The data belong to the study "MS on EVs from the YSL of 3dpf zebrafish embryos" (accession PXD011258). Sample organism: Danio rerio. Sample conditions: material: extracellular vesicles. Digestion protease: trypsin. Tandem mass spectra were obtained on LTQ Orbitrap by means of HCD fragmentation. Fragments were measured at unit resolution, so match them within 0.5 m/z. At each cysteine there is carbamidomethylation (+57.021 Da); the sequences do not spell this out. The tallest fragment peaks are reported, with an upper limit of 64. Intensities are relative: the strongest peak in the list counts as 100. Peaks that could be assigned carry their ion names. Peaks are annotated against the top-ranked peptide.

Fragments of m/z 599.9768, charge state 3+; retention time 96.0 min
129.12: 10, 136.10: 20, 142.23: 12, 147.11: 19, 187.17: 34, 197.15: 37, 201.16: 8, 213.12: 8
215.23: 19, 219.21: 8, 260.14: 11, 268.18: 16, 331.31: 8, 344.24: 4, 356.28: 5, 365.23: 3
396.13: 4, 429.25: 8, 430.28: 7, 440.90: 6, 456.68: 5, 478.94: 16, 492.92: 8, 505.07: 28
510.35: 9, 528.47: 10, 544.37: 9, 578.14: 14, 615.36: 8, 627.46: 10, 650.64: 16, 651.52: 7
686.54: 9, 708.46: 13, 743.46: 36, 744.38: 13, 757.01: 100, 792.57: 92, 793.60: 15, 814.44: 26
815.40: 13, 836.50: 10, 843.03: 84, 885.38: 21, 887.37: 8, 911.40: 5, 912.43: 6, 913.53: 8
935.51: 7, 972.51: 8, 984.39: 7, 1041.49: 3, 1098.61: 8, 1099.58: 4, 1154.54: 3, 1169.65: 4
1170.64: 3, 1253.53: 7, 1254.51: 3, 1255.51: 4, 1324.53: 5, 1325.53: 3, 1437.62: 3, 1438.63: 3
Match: unassigned
Neutral mass: 1796.909 Da